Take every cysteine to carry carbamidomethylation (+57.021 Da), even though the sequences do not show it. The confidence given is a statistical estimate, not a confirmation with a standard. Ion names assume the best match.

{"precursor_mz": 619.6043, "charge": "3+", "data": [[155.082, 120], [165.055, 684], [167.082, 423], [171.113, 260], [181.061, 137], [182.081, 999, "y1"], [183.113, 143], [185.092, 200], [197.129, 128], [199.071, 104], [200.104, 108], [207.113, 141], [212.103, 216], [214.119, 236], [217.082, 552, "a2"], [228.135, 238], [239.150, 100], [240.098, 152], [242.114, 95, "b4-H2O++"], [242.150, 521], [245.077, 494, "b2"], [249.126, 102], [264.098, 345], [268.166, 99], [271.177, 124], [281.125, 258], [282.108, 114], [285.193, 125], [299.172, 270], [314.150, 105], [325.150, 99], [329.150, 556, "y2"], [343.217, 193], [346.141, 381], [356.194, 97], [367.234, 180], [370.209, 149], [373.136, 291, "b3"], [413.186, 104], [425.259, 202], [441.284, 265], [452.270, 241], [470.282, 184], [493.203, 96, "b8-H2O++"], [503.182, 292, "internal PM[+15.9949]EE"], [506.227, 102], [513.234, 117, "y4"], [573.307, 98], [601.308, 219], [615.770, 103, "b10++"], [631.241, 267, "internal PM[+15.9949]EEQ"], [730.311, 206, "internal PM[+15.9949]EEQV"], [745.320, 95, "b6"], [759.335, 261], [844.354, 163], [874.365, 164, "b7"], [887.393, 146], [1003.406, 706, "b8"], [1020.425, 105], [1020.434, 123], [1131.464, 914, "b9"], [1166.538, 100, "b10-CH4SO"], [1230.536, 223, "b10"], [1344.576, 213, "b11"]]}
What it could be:
  DEQKPM[+15.9949]EEQVNPSFY: 0.99
Molecular formula: C80H117N19O30S | Monoisotopic mass: 1855.7934 Da | Precursor error: -1.3 ppm | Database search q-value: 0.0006 | From protein: Glutamate dehydrogenase (gdh-1, Q23621) | Protein positions: 30-44 | Measured neutral mass: 1855.791 Da | Order taken from the database: D1-E2, K4-M6, P12-S13

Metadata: Organism of origin: Caenorhabditis elegans. Recorded for this sample: strain: syp-4::ha(ie29); gfp::cosa-1(meIs8); genotype: HA-tagged SYP-4, GFP-tagged COSA-1; material: meiotic nuclei from germline; time: young adult (48 hours after L1); medium: peptone-enriched nematode growth medium with E. coli OP50; treatment: bait: anti-HA antibody (SYP-4::HA); extract: anti-HA immunoprecipitation, in-gel digestion. The sample was digested using chymotrypsin.